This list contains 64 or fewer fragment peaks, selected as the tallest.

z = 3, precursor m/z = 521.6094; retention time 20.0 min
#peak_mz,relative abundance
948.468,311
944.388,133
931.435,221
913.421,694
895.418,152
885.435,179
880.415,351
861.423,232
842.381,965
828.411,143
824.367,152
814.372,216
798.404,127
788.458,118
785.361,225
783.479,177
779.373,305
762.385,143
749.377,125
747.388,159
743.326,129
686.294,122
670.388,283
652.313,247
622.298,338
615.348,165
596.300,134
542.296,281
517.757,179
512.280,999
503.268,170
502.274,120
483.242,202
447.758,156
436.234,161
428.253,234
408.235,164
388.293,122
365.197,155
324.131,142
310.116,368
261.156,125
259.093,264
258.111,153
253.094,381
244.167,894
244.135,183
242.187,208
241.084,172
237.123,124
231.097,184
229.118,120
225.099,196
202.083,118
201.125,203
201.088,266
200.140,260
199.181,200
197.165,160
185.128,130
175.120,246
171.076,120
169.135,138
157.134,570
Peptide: KIMELSNDEDKIK, probability 0.90
Backbone bonds with an ion: 7 of 12
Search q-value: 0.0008
Observed mass: 1561.806 Da
Residues whose order the peaks leave open: K1-I2, M3-E4, D8-D10, I12-K13
Peak identities: {"242.187": "b2", "365.197": "y6-H2O^2+", "388.293": "y3", "502.274": "b4", "615.348": "b5", "652.313": "b11^2+", "747.388": "y6", "798.404": "b7-H2O", "861.423": "y7", "931.435": "y8-NH3", "948.468": "y8"}

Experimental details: Sample conditions: organism: Plasmodium falciparum; strain: NF54; extract: streptavidin pull-down of biotinylated proteins; method: nanoLC-MS/MS Orbitrap Exploris 480 DDA positive mode. Proteolysis: trypsin. The technique used to fragment the peptides was HCD.